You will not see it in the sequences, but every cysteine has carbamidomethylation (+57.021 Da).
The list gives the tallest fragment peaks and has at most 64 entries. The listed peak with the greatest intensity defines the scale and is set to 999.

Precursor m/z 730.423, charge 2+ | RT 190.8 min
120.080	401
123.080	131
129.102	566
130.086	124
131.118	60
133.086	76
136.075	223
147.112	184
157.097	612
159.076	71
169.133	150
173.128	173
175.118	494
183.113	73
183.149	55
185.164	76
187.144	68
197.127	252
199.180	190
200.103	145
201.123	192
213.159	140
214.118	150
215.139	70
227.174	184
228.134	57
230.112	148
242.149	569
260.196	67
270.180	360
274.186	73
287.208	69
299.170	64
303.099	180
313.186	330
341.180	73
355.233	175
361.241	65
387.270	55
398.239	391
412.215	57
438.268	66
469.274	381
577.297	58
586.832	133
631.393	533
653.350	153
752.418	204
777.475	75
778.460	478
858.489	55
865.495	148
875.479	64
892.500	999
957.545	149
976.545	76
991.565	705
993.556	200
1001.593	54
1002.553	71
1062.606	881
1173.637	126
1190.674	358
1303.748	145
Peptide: (carb)-ILQAVNFPFLVR
Estimated probability: 99%
Alternative assignments: none
Modifications: carbamylation on the N-terminus | Elemental formula: C70H110N18O16 | Share of listed intensity explained: 66% | Bonds covered: 10 of 11 | Species: Homo sapiens | Precursor neutral mass: 1458.831 Da | Residues whose order the peaks leave open: P8-F9
Identified fragments: 120.080 -> imm F, 129.102 -> a1, 157.097 -> b1, 175.118 -> y1, 185.164 -> internal LV-CO, 200.103 -> internal QA, 213.159 -> internal LV, 214.118 -> internal VN, 242.149 -> internal LQ, 270.180 -> b2, 274.186 -> y2, 299.170 -> internal QAV, 313.186 -> internal LQA, 387.270 -> y3, 398.239 -> b3, 469.274 -> b4, 631.393 -> y5, 778.460 -> y6, 875.479 -> y7-NH3, 892.500 -> y7, 991.565 -> y8, 1062.606 -> y9, 1173.637 -> y10-NH3, 1190.674 -> y10, 1303.748 -> y11

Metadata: Taxon: Homo sapiens. Experimental condition: run type: fraction series; strain: HEK293; material: cells; dose: 1 mg peptide; fraction: 03. Proteins were cut into peptides with trypsin. How were the ions fragmented? By HCD.